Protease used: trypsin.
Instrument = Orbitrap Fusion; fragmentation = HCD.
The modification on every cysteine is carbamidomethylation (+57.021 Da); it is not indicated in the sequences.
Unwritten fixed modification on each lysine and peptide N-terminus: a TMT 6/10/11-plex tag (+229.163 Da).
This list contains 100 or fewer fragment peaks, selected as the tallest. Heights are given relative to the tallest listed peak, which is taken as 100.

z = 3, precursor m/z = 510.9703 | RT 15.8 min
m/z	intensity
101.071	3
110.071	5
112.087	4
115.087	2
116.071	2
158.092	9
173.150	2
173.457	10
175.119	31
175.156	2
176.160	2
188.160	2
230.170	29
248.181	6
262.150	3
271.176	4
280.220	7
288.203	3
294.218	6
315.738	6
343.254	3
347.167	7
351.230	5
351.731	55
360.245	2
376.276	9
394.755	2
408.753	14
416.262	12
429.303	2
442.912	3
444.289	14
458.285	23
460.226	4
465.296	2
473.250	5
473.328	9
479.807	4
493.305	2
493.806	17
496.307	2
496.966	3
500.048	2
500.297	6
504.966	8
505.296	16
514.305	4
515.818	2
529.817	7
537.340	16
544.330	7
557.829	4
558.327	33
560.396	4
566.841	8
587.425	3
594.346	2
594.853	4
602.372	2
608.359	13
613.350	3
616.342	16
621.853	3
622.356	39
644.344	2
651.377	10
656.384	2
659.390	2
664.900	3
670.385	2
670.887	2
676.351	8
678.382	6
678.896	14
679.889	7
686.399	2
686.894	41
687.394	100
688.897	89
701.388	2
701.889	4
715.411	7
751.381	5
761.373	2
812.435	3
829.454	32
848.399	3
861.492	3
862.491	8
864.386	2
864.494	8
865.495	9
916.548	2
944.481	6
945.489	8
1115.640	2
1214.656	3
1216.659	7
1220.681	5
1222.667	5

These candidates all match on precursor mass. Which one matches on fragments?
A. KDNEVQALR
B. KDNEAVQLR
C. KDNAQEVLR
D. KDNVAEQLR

D
The b and y ions that match come to 11 for A, 14 for B, 11 for C and 17 for D.

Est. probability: 0.99
Annotated peaks: imm(Q) at 101.071 | imm(R-NH3) at 112.087 | y1-NH3 at 158.092 | y1 at 175.119 | intact tag at 230.170 | y2-NH3 at 271.176 | y2 at 288.203 | b1++ at 294.218 | b2++ at 351.731 | b3++ at 408.753 | y3 at 416.262 | b4++ at 458.285 | b5++ at 493.806 | p-H2O+++ at 504.966 | p-NH3+++ at 505.296 | b6++ at 558.327 | b1 at 587.425 | b7-H2O++ at 613.350 | y5 at 616.342 | b7++ at 622.356 | b8-NH3++ at 670.385 | b8-NH3++ iso1 at 670.887 | b8++ at 678.896 | y6 at 715.411 | y7 at 829.454 | y8 at 944.481 | b6 at 1115.640